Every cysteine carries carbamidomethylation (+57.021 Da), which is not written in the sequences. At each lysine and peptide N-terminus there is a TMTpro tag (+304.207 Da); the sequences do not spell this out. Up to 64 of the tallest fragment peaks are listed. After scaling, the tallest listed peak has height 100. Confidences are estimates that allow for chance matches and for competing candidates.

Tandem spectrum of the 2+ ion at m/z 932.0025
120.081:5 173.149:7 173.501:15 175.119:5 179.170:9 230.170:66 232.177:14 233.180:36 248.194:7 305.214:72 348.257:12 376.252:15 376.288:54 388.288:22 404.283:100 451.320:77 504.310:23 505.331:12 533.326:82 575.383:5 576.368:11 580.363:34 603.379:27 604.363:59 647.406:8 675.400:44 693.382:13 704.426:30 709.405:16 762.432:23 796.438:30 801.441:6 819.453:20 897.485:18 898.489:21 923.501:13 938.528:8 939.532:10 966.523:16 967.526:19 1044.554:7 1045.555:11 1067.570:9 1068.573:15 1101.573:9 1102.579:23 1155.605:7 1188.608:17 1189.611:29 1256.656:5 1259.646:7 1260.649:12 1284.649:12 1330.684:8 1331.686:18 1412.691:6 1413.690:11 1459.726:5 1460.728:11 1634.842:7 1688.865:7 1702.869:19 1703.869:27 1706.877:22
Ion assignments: y1 = 451.320; y2 = 580.363; y3 = 709.405; y4 = 796.438; y5 = 897.485; y6 = 1044.554; y7 = 1101.573; y8 = 1188.608; y9 = 1259.646; y10 = 1330.684; y11 = 1459.726; b1 = 404.283; b2 = 533.326; b3 = 604.363; b4 = 675.400; b5 = 762.432; b6 = 819.453; b7 = 966.523; b8 = 1067.570; b11 = 1412.691; b6-H2O = 801.441; a1 = 376.288; a2 = 505.331; a3 = 576.368; a4 = 647.406; a7 = 938.528; Imm-F = 120.081; cleaved tag = 305.214; b7 isotope = 967.526; b11 isotope = 1413.690
Sequence: VEAASGFTSEEK
Match confidence: 0.99
Lower-ranked matches: none found
Calculated mass: 1861.9919 Da | Precursor mass error: -0.8 ppm | Explained intensity: 58% | Bonds covered: 11 of 11 | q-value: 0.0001 | Taxon: Rattus norvegicus

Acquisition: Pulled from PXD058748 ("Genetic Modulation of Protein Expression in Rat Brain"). The sample was obtained from Rattus norvegicus. Conditions of this sample: material: whole brain. Proteolytic enzyme: trypsin. How were the spectra acquired? On Orbitrap Fusion, using HCD.